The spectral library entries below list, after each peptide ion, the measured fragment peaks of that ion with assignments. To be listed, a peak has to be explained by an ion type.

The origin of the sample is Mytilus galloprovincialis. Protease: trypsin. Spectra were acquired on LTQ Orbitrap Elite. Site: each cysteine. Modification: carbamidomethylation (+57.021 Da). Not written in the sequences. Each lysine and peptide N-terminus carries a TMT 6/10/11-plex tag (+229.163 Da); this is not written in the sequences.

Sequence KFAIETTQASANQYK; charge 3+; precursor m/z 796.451
(101.069,12) imm(Q)
(136.074,5) imm(Y)
(159.075,5) int AS
(200.101,4) int QA
(212.101,5) int TQ-H2O
(230.112,8) int TQ
(230.169,98) whole tag
(243.107,4) int NQ
(294.215,8) b1^2+
(376.273,74) y1
(539.334,60) y2
(559.428,4) a1
(587.422,25) b1
(650.367,19) y3-NH3
(667.391,29) y3
(706.495,25) a2
(724.921,8) b9^2+
(734.493,29) b2
(759.935,6) b10-NH3^2+
(764.406,9) y4-NH3
(777.531,55) a3
(781.431,27) y4
(805.527,98) b3
(852.473,23) y5
(890.611,37) a4
(918.612,58) b4
(922.473,5) y6-NH3
(939.504,35) y6
(1010.541,19) y7
(1019.652,35) a5
(1047.652,100) b5
(1120.705,26) a6
(1130.685,14) b6-H2O
(1138.591,5) y8
(1148.688,58) b6
(1231.727,50) b7-H2O
(1249.739,43) b7
(1349.801,10) a8
(1359.796,10) b8-H2O
(1377.801,44) b8
Assignment confidence: 99%

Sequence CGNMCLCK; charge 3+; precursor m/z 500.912
(104.053,14) imm(M)
(133.043,27) imm(C(cam))
(172.072,1) int GN
(230.171,29) whole tag
(362.206,7) a1
(376.276,31) y1
(390.201,14) b1
(419.228,2) a2
(447.223,18) b2
(519.281,1) y2-NH3
(533.271,30) a3
(536.306,64) y2
(544.237,1) b3-NH3
(561.266,100) b3
(649.391,22) y3
(664.311,25) a4
(675.278,1) b4-NH3
(692.307,21) b4
(809.419,5) y4
(824.343,11) a5
(835.310,2) b5-NH3
(852.339,6) b5
(965.419,2) b6
Assignment confidence: 99%

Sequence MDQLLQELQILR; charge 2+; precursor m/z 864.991
(101.070,10) imm(Q)
(175.118,39) y1
(230.168,100) whole tag
(271.174,11) y2-NH3
(333.213,18) a1
(476.234,67) b2
(576.291,24) a3
(604.289,43) b3
(642.427,18) y5
(717.373,53) b4
(802.467,16) a5
(830.456,31) b5
(958.511,19) b6
(1087.546,30) b7
(1253.737,57) y10
Assignment confidence: 99%

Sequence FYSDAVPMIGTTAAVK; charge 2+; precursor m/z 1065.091
(136.076,3) imm(Y)
(201.106,7) int PM-CO
(229.101,12) int PM
(230.170,53) whole tag
(274.104,2) int SDA
(342.185,4) int PMI
(349.245,13) a1
(376.276,19) y1
(377.239,22) b1
(399.206,2) int AVPM
(437.166,2) int YSDA
(475.345,12) y2
(512.306,4) a2
(540.302,9) b2
(546.382,7) y3
(617.419,8) y4
(627.332,5) b3
(718.469,5) y5
(742.362,100) b4
(785.406,8) a5
(813.399,57) b5
(819.516,4) y6
(876.535,13) y7
(884.473,13) a6
(912.468,33) b6
(989.613,4) y8
(1140.552,3) b8
(1217.717,12) y10
Assignment confidence: 99%